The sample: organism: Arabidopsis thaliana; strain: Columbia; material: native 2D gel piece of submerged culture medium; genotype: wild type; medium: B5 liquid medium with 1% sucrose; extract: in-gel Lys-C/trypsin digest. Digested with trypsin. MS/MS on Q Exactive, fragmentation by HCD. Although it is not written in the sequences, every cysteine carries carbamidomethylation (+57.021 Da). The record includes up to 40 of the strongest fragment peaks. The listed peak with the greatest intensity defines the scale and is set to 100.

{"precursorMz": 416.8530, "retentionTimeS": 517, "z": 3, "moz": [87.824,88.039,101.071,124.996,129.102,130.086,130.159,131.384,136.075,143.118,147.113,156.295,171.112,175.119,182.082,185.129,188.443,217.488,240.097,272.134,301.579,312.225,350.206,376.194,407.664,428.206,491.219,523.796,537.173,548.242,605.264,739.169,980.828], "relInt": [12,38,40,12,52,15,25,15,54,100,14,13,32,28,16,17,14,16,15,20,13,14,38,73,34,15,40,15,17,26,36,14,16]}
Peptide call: GLQETDGGDSNR (0.99)
Formula: C47H77N17O23
Mass error: -0.5 ppm
Share of listed intensity explained: 48%
Bonds covered: 6 of 11
Measured neutral mass: 1247.537 Da
Stretches of unproven order: G1-L2, Q3-D6, S10-N11
Explained peaks:
immonium D: 88.039
immonium Q: 101.071
a2: 143.118
b2: 171.112
y1: 175.119
y2-NH3: 272.134
y3: 376.194
y4: 491.219
y5: 548.242
y6: 605.264